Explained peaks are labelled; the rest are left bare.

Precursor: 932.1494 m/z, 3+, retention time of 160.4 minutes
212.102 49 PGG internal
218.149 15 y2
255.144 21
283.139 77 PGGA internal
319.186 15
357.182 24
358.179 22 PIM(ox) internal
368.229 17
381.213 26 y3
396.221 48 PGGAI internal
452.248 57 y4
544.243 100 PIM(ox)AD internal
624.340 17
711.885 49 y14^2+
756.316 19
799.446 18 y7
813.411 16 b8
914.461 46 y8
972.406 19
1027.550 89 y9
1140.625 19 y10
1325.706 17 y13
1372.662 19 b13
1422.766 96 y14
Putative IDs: {"GVLPIM(ox)ADPDFSLPGGAILDYAIAYAK": "90%"}
Theoretical neutral mass: 2793.4299 Da | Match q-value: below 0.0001 | Protein: Pyruvate kinase (CHLRE_02g147900v5, A0A2K3E3L1) | Position in protein: 514-540 | Precursor neutral mass: 2793.426 Da | Order not fixed by the main ion series: G1-D8, P9-L13, G15-A17, Y21-I23, A26-K27

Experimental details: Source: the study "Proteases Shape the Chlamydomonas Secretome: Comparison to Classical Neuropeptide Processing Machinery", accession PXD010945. Organism: Chlamydomonas reinhardtii. Sample conditions: material: soluble secretome of mating gametes; extract: SDS-PAGE gel slice, tryptic digest. Digestion was done with trypsin. For these measurements the instrument was Orbitrap Fusion.